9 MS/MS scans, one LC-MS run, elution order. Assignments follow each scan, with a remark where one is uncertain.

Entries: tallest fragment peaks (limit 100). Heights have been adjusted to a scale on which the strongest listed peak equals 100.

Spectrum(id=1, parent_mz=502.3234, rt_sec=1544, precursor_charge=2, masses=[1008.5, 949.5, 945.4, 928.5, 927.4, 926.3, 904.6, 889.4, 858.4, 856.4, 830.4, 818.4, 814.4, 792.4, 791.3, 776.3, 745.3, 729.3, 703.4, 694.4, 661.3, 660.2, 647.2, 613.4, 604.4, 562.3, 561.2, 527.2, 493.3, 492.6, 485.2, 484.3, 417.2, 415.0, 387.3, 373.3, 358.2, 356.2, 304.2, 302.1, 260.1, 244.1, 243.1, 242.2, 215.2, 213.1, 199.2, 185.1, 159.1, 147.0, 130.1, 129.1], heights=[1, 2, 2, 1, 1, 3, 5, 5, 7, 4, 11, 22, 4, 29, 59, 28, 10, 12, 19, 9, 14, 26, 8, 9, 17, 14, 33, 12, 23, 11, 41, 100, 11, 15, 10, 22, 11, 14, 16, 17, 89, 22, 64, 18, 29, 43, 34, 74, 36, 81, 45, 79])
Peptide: none found

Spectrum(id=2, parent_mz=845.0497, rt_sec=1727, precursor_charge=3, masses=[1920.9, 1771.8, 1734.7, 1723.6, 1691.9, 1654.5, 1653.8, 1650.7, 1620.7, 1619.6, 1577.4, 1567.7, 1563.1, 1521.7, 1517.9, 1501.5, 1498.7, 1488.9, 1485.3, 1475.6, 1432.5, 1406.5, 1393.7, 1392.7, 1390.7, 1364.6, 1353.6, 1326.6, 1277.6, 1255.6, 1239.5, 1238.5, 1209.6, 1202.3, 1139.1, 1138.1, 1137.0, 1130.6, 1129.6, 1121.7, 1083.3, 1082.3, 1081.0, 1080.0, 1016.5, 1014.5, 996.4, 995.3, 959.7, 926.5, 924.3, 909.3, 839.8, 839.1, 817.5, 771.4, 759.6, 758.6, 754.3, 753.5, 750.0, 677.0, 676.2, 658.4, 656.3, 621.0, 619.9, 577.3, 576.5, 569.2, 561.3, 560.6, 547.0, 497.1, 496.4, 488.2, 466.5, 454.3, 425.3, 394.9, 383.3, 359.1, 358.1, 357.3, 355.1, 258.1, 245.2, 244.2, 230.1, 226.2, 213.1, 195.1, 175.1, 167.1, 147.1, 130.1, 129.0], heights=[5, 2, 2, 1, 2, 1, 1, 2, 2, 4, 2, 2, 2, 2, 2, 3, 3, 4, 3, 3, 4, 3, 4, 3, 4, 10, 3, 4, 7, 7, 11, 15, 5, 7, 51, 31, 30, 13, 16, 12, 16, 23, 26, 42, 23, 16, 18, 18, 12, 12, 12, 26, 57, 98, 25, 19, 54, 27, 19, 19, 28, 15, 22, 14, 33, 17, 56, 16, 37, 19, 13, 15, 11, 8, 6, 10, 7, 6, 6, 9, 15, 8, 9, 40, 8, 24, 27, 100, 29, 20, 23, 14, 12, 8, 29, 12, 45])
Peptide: unassigned

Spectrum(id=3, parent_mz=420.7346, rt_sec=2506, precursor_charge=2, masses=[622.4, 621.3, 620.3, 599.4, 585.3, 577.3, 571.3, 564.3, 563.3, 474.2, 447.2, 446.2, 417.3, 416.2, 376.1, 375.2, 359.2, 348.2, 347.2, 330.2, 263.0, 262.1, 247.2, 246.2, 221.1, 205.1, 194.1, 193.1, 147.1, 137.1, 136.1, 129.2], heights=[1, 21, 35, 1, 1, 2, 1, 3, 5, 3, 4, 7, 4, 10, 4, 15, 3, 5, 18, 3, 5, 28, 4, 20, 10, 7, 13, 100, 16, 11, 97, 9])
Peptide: GYGFGLVK (95%)
PTMs: none; Elemental formula: C41H61N9O10; Intensity explained: 65%; Bond coverage: 6 of 7; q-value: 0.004
Labelled peaks: a2 = 193.1 | imm Y = 136.1 | y6 = 620.3 | y2 = 246.2 | y1 = 147.1 | y4 = 416.2 | b2 = 221.1 | y5 = 563.3 | y4 iso1 = 417.3 | y3 = 359.2 | b6-H2O = 577.3

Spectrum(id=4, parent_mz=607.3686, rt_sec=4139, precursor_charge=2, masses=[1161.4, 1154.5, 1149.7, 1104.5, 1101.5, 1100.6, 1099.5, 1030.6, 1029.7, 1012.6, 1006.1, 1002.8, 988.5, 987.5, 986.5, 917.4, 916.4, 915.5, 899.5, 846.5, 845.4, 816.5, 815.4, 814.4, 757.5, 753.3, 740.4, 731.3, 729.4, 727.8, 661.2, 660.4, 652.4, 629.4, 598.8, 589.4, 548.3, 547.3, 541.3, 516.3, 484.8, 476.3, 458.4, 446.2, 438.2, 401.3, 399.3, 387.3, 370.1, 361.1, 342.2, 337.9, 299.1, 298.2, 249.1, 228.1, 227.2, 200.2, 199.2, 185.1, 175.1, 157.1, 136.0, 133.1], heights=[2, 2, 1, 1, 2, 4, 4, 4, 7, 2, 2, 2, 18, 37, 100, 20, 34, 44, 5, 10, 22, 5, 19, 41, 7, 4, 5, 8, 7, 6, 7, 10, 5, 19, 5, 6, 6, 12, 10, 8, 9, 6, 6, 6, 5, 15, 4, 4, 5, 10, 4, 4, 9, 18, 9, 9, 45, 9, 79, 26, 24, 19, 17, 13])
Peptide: ALLANALTSALR (95%)
PTMs: none; Elemental formula: C53H96N16O16; Intensity explained: 27%; Bond coverage: 8 of 11; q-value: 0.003
Labelled peaks: y9 = 916.4 | b2 = 185.1 | y1 = 175.1 | y8 = 845.4 | y9 iso1 = 917.4 | a2 or y1-H2O = 157.1 | b3 = 298.2 | y5 = 547.3 | y6 = 660.4 | y8 iso1 = 846.5 | y7 = 731.3 | y10 = 1029.7 | y4 = 446.2 | y9-NH3 = 899.5 | a8 = 740.4 | y10 iso1 = 1030.6 | y3-NH3 = 342.2

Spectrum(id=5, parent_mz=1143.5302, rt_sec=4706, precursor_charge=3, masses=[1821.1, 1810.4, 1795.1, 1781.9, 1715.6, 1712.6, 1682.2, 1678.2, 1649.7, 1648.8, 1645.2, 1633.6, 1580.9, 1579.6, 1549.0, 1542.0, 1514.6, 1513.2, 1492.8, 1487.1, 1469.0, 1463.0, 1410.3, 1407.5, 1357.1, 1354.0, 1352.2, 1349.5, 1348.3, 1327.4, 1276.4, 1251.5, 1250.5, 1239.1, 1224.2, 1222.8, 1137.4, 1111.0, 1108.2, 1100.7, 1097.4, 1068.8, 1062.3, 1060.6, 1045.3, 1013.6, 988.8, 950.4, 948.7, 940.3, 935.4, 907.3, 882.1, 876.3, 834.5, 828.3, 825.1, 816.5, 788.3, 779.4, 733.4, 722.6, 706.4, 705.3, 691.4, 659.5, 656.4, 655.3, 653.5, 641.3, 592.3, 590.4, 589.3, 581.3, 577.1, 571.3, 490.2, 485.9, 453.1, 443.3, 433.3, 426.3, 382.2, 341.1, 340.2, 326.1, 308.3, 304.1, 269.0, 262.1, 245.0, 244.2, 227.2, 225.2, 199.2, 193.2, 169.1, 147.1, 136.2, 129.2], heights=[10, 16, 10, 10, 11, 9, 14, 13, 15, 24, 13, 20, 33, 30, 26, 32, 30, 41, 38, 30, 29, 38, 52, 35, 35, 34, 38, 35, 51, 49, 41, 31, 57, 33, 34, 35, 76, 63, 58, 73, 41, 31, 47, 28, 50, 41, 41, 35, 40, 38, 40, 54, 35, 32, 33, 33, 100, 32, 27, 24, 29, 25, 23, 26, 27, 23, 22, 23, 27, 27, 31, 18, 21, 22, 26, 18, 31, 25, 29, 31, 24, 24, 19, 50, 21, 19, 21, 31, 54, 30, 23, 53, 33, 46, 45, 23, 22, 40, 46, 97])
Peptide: not identified

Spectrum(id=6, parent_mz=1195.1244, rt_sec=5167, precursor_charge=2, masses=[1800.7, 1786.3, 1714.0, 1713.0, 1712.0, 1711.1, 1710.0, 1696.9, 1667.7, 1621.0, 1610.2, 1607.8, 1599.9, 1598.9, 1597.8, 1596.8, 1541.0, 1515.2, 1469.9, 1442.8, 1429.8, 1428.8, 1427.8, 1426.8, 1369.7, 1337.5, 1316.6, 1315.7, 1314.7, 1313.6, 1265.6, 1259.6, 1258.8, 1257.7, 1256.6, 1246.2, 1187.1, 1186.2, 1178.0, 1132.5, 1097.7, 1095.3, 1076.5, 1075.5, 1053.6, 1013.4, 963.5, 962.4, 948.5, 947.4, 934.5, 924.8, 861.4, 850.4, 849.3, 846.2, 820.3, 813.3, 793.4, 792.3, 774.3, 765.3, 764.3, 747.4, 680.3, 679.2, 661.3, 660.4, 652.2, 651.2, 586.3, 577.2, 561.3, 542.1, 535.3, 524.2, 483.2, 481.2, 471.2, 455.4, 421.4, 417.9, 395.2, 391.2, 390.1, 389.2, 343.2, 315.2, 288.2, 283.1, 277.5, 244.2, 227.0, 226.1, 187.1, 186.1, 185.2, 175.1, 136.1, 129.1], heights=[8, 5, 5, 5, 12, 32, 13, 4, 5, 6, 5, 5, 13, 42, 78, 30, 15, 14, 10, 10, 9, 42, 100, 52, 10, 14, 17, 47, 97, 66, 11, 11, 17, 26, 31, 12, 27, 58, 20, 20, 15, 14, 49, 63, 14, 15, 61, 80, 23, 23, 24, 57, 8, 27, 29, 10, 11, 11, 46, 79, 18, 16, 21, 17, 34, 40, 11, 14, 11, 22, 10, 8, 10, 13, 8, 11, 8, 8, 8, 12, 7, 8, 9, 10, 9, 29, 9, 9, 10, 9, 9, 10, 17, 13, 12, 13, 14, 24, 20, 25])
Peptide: unassigned

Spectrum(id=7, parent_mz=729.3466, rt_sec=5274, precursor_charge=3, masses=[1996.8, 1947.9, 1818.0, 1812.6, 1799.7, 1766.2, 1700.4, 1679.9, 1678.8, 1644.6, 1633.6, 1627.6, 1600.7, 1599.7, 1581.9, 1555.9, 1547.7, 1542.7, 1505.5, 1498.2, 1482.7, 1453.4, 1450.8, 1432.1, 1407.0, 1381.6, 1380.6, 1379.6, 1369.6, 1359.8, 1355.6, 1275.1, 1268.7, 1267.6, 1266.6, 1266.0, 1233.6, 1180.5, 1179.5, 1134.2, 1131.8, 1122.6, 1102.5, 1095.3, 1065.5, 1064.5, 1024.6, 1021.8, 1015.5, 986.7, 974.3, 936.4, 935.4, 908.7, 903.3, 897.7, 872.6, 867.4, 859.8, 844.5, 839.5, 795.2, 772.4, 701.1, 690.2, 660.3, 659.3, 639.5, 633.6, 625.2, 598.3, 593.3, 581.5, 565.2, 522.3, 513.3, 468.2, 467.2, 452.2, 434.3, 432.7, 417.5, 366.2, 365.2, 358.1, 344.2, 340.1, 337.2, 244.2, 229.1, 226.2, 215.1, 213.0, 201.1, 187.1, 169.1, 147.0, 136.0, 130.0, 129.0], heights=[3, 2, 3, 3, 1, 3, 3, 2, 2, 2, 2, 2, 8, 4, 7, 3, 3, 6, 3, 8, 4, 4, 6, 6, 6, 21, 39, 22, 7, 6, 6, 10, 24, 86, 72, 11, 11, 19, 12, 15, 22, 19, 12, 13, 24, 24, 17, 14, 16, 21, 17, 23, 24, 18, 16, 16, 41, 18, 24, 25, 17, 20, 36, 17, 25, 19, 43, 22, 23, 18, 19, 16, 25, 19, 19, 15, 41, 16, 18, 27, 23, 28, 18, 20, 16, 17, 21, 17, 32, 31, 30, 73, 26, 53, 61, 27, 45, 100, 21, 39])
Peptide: VDLDGSGYISDYELHDLFK (98%)
PTMs: none; Elemental formula: C99H144N22O34; Intensity explained: 34%; Bond coverage: 12 of 18; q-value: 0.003
Labelled peaks: imm Y = 136.0 | b2 = 215.1 | y10 = 1266.6 | a2 = 187.1 | y1 = 147.0 | y5 = 659.3 | y15 2+ = 872.6 | y1-H2O = 129.0 | y6 = 772.4 | y9-H2O 2+ = 581.5 | y8 = 1064.5 | y11 = 1379.6 | y17 2+ = 986.7 | b11 = 1122.6 | y4 = 522.3 | y5 iso1 = 660.3 | y9 = 1179.5 | y12 = 1542.7 | y13 = 1599.7

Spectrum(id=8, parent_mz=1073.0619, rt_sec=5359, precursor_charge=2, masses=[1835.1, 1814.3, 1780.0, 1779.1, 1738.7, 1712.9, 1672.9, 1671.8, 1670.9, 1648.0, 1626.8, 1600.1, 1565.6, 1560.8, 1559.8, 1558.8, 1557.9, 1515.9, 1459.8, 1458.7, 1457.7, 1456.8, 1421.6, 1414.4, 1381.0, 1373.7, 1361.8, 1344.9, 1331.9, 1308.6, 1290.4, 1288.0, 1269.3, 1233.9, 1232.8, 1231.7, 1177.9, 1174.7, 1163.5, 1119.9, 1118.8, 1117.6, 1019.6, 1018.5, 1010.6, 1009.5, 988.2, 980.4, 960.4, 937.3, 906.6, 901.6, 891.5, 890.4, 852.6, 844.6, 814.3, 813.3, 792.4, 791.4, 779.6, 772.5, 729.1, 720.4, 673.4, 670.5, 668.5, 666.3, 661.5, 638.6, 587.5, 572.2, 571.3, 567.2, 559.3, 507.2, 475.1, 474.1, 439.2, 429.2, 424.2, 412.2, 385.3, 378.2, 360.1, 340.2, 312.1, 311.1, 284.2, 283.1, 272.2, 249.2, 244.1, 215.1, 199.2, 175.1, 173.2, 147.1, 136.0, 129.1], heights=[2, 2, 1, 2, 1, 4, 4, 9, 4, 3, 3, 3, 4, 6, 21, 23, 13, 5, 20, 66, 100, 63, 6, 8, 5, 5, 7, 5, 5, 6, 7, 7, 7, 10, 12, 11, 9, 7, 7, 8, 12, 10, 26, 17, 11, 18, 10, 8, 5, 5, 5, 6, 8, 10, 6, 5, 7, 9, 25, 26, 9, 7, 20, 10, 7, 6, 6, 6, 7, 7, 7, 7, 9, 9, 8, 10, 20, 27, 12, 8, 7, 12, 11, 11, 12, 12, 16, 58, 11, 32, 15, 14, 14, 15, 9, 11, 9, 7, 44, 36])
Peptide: unassigned

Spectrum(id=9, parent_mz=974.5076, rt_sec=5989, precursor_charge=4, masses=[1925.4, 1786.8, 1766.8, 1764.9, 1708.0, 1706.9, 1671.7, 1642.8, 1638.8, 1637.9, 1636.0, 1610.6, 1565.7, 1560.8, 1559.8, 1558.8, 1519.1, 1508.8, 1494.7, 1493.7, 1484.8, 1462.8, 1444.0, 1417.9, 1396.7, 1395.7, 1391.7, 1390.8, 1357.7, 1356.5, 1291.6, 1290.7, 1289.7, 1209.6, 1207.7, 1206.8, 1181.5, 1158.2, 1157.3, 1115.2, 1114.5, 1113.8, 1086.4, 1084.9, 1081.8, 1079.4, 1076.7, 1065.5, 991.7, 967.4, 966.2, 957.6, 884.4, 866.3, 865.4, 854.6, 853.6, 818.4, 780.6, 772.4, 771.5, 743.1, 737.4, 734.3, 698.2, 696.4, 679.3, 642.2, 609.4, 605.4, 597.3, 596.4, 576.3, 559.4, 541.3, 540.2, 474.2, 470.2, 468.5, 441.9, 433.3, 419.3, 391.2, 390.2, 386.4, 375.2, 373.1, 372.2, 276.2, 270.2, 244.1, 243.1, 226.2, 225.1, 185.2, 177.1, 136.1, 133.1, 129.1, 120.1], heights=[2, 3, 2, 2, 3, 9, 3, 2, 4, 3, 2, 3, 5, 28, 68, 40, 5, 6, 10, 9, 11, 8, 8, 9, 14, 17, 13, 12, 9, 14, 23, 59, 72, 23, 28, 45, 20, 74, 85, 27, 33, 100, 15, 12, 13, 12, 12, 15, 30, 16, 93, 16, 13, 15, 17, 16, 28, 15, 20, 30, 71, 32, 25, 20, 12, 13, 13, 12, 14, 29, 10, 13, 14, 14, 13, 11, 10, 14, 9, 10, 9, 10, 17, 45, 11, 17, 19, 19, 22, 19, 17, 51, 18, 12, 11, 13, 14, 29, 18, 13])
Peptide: none found

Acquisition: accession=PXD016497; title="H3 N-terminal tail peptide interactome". Material from Xenopus laevis was analysed. Recorded for this sample: material: egg extract; extract: biotinylated H3.3 N-terminal tail peptide pull-down, streptavidin beads. Proteolysis: trypsin. Acquisition: HCD on Orbitrap Fusion. Fragment masses are of low resolution, good to about 0.5 m/z.